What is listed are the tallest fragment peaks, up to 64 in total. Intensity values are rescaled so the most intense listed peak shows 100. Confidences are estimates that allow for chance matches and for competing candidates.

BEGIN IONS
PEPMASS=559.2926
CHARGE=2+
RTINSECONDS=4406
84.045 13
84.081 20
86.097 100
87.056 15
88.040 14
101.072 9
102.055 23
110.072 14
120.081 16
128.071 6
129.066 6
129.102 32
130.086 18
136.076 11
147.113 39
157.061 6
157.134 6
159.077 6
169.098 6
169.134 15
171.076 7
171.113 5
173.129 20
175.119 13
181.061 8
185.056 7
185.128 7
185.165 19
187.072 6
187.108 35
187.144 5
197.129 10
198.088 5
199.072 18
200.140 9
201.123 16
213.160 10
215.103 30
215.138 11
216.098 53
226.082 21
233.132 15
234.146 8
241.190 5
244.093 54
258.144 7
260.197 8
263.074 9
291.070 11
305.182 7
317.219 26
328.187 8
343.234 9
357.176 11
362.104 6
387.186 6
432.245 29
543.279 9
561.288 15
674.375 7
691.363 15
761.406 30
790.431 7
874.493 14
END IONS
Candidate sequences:
* NEISIEN(deam)GLK	near certain, 99%
Formula: C47H80N12O19
Mass error: +3.9 ppm
Backbone bonds with an ion: 8 of 9
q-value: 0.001
Order not fixed by the main ion series: N1-E2
What each peak is:
84.05: imm E-H2O
84.08: imm K-NH3
86.10: imm L/I
87.06: a1
102.06: imm E
129.10: y1-H2O
130.09: y1-NH3
147.11: y1
171.11: internal GL
173.13: internal IS-CO
201.12: internal IS
216.10: a2
226.08: b2-H2O
244.09: b2
260.20: y2
317.22: y3
357.18: b3
432.25: y4
543.28: y5-H2O
561.29: y5
674.38: y6
761.41: y7
874.49: y8

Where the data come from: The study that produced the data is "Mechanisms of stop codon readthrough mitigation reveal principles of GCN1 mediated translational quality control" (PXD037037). Species in the dataset: Caenorhabditis elegans and Homo sapiens. The enzyme used for digestion was trypsin. Acquired on Q Exactive HF with HCD.